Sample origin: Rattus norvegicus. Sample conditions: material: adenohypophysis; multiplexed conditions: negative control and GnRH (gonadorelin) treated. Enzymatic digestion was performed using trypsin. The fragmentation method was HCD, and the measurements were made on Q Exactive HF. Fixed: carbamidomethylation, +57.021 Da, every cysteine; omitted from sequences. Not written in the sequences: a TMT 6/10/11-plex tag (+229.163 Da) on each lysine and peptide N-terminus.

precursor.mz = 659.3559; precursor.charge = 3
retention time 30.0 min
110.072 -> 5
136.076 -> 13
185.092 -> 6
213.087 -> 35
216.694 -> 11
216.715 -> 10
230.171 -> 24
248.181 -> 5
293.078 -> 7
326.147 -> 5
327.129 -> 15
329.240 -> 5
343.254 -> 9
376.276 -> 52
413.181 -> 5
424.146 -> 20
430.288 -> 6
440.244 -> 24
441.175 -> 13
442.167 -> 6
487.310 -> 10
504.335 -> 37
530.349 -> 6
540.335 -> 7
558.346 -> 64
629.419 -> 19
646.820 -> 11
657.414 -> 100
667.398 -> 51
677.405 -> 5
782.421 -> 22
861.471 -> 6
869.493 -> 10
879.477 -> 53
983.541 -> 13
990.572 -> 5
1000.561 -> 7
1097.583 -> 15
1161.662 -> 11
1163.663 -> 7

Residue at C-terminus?
That is lysine (K).

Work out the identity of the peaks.
m/z 376.28: y1
m/z 504.34: y2
m/z 667.40: y3
m/z 782.42: y4
m/z 879.48: y5
m/z 440.24: y5(2+)
m/z 343.25: b1
m/z 430.29: b2
m/z 558.35: b3
m/z 657.41: b4
m/z 869.49: b6
m/z 983.54: b7
m/z 1097.58: b8
m/z 487.31: y2-NH3
m/z 861.47: y5-H2O
m/z 540.34: b3-H2O
m/z 530.35: a3
m/z 629.42: a4
m/z 185.09: internal PD-CO
m/z 213.09: internal PD
m/z 326.15: internal NNP
m/z 327.13: internal PDN
m/z 441.18: internal PDNN
m/z 136.08: immonium Y
m/z 230.17: tag ion

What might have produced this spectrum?
* LSQVPDNNPDYQK [very high, 99%]

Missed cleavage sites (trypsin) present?
Count: 0.

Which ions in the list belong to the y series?
y1, y2, y3, y4 and y5.

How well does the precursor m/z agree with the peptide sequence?
Referenced to the computed m/z of 659.3545, the error is +2.1 ppm.